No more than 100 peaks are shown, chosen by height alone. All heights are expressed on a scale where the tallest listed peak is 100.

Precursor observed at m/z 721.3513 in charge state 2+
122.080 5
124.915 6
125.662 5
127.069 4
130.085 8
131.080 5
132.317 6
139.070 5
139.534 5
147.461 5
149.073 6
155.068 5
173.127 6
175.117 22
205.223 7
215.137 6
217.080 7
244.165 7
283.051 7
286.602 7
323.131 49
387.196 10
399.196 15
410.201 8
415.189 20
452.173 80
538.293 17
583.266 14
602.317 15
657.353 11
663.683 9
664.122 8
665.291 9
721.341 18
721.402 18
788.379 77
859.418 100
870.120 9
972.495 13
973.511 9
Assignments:
mz,ion
859.418,y(8)
452.173,b(5)-H2O
788.379,y(7)
323.131,b(4)-H2O
175.117,y(1)
721.341,precursor²⁺
602.317,y(5)
583.266,b(6)
972.495,y(9)
Likeliest peptide: [Gln->pyro-Glu]-QAGTELAGENALER
Reliability: 90%
Mods: cyclisation to pyroglutamate on the N-terminus | Molecular formula: C59H96N18O24 | Monoisotopic mass: 1440.6845 Da | Error: +2.5 ppm | Intensity explained: 60% | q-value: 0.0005 | Precursor neutral mass: 1440.688 Da | Residues the ladder does not order: Q1-E5, G8-E9, N10-E13

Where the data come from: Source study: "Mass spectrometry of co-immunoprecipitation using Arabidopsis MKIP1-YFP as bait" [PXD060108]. The sample was obtained from Arabidopsis thaliana. Sample details: strain: Col-0; extract: anti-YFP co-immunoprecipitate. Proteolytic enzyme: trypsin. MS/MS acquired on Q Exactive. Note that fragments of known charge are reported as if singly charged.